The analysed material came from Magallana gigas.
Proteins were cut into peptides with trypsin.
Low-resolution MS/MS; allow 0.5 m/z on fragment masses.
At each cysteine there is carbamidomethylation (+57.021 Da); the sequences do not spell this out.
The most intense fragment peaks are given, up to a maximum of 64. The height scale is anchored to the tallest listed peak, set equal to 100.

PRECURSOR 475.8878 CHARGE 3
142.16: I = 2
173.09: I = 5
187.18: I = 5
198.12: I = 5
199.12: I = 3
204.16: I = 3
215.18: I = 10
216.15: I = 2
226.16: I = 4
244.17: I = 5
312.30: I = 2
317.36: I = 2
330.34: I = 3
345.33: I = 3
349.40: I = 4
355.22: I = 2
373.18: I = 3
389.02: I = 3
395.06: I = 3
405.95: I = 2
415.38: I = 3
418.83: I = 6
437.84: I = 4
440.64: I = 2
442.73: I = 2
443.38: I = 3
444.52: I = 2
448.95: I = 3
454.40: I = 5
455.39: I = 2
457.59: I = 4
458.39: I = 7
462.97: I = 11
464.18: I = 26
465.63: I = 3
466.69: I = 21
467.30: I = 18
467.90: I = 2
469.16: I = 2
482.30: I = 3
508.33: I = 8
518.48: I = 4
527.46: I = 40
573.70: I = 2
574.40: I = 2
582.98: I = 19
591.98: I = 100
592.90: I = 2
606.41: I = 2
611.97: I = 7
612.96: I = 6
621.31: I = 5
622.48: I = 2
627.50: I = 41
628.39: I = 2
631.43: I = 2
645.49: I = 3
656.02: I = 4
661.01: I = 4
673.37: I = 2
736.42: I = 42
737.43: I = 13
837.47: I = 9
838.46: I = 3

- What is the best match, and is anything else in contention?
  DGAEENLSKYDGK (confidence 99%)

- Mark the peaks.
  b2 (173.09), y2 (204.16), b3-18 (226.16), b3 (244.17), y6^2 (349.40), b4-18 (355.22), b4 (373.18), y8^2 (462.97), y4 (482.30), y9^2 (527.46), y10-18^2 (582.98), y10^2 (591.98), b11^2 (611.97), y11^2 (627.50), y12^2 (656.02)

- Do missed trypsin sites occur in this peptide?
  missed=1; after K9.

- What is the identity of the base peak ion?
  m/z 591.98 is due to y10^2, that is, the last 10 residues (EENLSKYDGK), charge 2+.